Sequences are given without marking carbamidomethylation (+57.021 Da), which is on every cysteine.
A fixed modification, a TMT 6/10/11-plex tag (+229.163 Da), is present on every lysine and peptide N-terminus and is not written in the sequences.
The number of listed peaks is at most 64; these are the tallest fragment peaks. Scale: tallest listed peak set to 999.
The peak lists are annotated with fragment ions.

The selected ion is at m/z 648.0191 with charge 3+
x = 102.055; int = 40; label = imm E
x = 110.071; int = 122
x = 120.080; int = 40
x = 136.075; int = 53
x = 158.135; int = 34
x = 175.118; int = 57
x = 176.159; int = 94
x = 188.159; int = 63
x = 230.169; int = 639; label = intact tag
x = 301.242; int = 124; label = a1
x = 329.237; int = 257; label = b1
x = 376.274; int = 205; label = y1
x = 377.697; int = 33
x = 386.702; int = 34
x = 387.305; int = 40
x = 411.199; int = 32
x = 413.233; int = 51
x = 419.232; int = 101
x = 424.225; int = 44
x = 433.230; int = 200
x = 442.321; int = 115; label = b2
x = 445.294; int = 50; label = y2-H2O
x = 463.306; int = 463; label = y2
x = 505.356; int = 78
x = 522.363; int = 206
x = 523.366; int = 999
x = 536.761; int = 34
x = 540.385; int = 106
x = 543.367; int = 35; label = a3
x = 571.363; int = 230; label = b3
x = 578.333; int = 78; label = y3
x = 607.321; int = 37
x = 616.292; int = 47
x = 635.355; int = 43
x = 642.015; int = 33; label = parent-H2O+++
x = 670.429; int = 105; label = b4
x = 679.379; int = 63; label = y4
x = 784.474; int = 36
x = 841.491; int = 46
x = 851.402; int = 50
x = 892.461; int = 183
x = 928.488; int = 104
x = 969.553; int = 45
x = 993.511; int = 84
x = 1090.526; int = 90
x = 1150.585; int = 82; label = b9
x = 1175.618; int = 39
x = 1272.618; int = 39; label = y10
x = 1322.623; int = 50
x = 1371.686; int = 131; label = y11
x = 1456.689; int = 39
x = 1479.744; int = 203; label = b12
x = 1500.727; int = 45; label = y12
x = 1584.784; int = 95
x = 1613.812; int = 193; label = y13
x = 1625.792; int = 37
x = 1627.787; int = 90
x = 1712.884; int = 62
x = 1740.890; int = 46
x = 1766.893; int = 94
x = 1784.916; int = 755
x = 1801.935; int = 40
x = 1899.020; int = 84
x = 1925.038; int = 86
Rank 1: VLEVTGGENITDSK + a sodium ion in place of a proton (+21.982 Da) (site open) (0.90)

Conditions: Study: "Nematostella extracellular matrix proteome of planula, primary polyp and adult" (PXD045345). Sampled organism(s): Nematostella vectensis. Experimental condition: material: decellularized mesoglea (extracellular matrix). Digestion enzyme: trypsin. Instrument of acquisition: Q Exactive.